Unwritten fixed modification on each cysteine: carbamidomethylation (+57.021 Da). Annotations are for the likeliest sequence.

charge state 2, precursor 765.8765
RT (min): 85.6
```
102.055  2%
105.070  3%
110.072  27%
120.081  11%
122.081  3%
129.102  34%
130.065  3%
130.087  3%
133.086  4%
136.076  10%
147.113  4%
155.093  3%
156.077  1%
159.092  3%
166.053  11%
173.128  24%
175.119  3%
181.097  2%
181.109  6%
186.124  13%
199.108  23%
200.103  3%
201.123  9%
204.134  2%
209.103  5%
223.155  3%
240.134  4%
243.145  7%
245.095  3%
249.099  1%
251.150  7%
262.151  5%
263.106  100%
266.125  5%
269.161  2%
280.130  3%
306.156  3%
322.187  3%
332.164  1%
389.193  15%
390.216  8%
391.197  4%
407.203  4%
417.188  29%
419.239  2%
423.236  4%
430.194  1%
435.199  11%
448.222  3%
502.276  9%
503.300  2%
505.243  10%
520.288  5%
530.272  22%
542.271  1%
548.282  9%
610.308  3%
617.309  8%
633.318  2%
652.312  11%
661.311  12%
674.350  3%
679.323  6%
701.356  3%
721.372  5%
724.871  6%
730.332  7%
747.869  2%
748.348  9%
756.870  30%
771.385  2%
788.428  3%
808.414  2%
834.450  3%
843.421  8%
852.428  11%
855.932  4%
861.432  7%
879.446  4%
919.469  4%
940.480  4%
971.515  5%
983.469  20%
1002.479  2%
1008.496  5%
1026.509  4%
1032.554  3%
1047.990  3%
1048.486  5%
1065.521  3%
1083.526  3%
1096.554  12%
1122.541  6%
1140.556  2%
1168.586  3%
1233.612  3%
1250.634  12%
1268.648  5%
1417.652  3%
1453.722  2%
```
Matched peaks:
102.055	a1
110.072	immonium H
120.081	immonium F
166.053	y1
173.128	internal SL-28
181.109	internal AH-28
186.124	internal GK
199.108	a2
201.123	internal SL
209.103	internal AH
223.155	internal HL-28
243.145	internal GGK
245.095	y2-18
251.150	internal HL
263.106	y2
280.130	b3-18
306.156	internal PAH
322.187	internal AHL
332.164	internal LMS
390.216	internal FGGK
391.197	y3
407.203	a4
417.188	b4-18
419.239	internal PAHL
435.199	b4
448.222	y4
505.243	y5
520.288	a5
530.272	b5-18
542.271	b10(2+)
548.282	b5
617.309	y11(2+)
652.312	y6
661.311	b6-18
674.350	b13-18(2+)
679.323	b6
701.356	y13(2+)
748.348	b7-18
756.870	precursor-18(2+)
788.428	y8-64
852.428	y8
861.432	b8-18
879.446	b8
919.469	y9-64
983.469	y9
1008.496	b9-18
1026.509	b9
1032.554	y10-64
1065.521	b10-18
1083.526	b10
1096.554	y10
1122.541	b11-18
1140.556	b11
1233.612	y11
1250.634	b12-18
1268.648	b12
Call: EPAHLMSLFGGKPM[+15.9949], 0.99
PTMs: oxidation on M14; Calculated monoisotopic mass: 1529.7371 Da; Precursor mass error: +0.9 ppm; Share of listed intensity explained: 73%; Observed mass: 1529.738 Da; Stretches of unproven order: P2-A3, S7-L8

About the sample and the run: The biological source of the sample is Homo sapiens. The sample: extract: depleted plasma, basic reversed-phase peptide fraction; fraction: 7. Note that fragmentation was by HCD.